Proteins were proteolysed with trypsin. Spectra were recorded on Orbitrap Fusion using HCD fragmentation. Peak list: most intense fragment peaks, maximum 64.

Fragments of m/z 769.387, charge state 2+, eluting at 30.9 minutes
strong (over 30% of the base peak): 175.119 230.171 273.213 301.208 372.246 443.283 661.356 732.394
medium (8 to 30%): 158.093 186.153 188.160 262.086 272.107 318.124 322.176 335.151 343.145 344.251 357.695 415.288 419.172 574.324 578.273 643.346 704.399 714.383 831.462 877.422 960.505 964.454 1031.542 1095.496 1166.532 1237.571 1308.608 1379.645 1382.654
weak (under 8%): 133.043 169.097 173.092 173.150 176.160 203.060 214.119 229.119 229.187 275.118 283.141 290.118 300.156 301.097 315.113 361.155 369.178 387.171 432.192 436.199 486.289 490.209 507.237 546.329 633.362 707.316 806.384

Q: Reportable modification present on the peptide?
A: Yes; a TMT 6/10/11-plex tag on the N-terminus and carbamidomethylation on C12.

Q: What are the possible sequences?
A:
1. [TMT6plex]-AAAMSAVEAATC[Carbamidomethyl]R (confidence 0.99)

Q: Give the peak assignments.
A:
immonium C(cam)	133.043
y1-NH3	158.093
int. AT	173.092
y1	175.119
int. VE	229.119
cleaved tag	230.171
int. TC[Carbamidomethyl]	262.086
int. AMS-H2O	272.107
a1	273.213
int. AMS	290.118
int. AVE	300.156
b1	301.208
y2-NH3	318.124
y2	335.151
a2	344.251
int. AAMS	361.155
b2	372.246
a3	415.288
y3-NH3	419.172
y3	436.199
b3	443.283
y4-NH3	490.209
y4	507.237
a4	546.329
b4	574.324
y5	578.273
a5	633.362
b5-H2O	643.346
b5	661.356
a6	704.399
y6	707.316
b6-H2O	714.383
b6	732.394
y7	806.384
b7	831.462
y8	877.422
b8	960.505
y9	964.454
b9	1031.542
y10	1095.496
y11	1166.532
y12	1237.571

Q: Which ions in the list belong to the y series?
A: y1, y2, y3, y4, y5, y6, y7, y8, y9, y10, y11 and y12.

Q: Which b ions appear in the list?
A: b1, b2, b3, b4, b5, b6, b7, b8 and b9.

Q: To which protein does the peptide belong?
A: Pyrroline-5-carboxylate reductase 3 (Pycr3, Q5PQJ6), residues 255 to 267.